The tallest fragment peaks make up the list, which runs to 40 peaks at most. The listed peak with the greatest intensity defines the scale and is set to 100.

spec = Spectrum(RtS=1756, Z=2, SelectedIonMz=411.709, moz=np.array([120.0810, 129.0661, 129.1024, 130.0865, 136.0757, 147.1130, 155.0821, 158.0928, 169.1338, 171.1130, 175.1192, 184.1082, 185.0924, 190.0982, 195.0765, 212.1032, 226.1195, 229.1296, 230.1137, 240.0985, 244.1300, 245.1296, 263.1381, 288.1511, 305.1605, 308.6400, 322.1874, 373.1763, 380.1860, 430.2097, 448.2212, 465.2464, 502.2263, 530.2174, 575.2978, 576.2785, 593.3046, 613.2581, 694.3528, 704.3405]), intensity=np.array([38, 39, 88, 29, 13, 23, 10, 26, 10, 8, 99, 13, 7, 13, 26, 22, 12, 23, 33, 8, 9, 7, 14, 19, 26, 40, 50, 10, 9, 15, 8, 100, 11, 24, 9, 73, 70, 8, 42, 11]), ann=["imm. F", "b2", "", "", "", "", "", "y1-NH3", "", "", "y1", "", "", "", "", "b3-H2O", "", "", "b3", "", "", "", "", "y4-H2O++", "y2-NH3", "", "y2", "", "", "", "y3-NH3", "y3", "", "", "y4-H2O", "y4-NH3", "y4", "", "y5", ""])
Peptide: GATQE[Methyl]FR
Certainty: 90%
Close rivals: n/a
Modifications: methylation on E5; Elemental formula: C35H55N11O12; Calculated mass: 821.4032 Da; Share of listed intensity explained: 60%; Measured neutral mass: 821.403 Da; Order taken from the database: G1-A2

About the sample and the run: Digest: trypsin. The fragmentation method was HCD, and the measurements were made on Q Exactive.